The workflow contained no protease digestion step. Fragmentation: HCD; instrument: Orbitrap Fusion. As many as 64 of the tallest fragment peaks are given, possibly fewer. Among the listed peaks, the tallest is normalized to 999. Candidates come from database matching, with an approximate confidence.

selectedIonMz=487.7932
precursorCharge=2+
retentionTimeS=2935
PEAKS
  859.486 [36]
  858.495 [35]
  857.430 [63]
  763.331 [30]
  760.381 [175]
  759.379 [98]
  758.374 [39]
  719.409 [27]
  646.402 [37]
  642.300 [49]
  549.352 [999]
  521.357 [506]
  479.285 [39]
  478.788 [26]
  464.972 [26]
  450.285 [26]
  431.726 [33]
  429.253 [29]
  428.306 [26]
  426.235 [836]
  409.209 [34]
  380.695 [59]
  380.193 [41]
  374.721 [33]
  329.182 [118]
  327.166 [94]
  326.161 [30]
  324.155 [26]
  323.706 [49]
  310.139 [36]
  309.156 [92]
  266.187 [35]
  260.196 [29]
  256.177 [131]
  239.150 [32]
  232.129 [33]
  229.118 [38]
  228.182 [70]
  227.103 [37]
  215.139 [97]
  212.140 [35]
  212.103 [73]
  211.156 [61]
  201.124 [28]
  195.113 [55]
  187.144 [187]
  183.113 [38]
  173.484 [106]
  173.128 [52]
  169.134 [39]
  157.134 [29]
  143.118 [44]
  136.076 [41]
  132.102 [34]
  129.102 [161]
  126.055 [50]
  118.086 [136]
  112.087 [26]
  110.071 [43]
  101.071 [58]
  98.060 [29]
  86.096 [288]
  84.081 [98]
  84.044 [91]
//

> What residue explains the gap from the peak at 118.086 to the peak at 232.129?
The gap is 114.043, which matches asparagine (N), residue mass 114.043.

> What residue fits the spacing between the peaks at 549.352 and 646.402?
They sit 97.050 apart, and that matches proline (P) (residue mass 97.053).

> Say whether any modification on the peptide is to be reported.
The answer is no.

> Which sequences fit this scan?
RVPPVPPNV
Estimated probability: 99%

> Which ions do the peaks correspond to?
y1 +V at 118.09, y2 +N at 232.13, y3 +P at 329.18, y4 +P at 426.24, y7 +PPV at 719.41, b2 +RV at 256.18, b4 +PP at 450.29, b5 +V at 549.35, b6 +P at 646.40, b6^2 at 323.71, b8^2 +PN at 429.25, y4-NH3 at 409.21, b2-NH3 at 239.15, a2 at 228.18, a5 at 521.36, precursor-H2O^2 at 478.79, int PP at 195.11, int PN at 212.10, int PPN at 309.16, imm R-NH3 at 112.09

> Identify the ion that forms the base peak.
Ion b5 is the peak at m/z 549.352: the first 5 residues (RVPPV), charge 1+.

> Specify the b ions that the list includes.
b2, b4, b5, b6 and b8.